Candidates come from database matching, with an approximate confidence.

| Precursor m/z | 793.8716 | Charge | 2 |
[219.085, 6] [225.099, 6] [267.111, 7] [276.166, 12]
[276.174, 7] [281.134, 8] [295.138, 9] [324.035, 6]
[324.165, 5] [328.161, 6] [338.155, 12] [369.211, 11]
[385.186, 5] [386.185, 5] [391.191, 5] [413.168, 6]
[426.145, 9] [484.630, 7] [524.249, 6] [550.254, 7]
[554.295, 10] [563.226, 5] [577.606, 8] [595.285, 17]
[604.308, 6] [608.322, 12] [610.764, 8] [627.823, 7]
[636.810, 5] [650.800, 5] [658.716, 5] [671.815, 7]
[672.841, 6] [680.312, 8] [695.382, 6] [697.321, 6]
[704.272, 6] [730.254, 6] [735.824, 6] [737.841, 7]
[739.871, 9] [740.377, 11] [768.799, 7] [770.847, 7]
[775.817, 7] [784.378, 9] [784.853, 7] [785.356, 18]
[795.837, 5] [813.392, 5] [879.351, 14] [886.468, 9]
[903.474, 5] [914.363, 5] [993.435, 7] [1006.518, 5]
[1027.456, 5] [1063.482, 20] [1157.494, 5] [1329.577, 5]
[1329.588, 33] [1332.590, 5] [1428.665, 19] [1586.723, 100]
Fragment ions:
m/z 276.17: y2
m/z 391.19: y3
m/z 604.31: y5
m/z 879.35: y7
m/z 1063.48: y9
m/z 1329.59: y11
m/z 1428.67: y12
m/z 524.25: b5
m/z 595.29: b6
m/z 784.85: p-H2O(2+)
m/z 785.36: p-NH3(2+)
m/z 1586.72: p
Best candidate: SAVHEALC[+57.0215]DNVDTR
Est. probability: 0.90
PTMs: carbamidomethylation on C8
Formula: C63H103N21O25S
Error: +8.3 ppm
Backbone bonds with an ion: 8 of 13
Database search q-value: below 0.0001
Protein: Cysteine--tRNA ligase, cytoplasmic (cars1, A0A8C9YZ99)
Location: 584-597
Precursor neutral mass: 1585.729 Da
Residues the ladder does not order: S1-A2, H4-E5, C8-D9, N10-V11, T13-R14

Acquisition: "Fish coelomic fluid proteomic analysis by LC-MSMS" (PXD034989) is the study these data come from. The protease used was trypsin. Instrument = timsTOF Pro.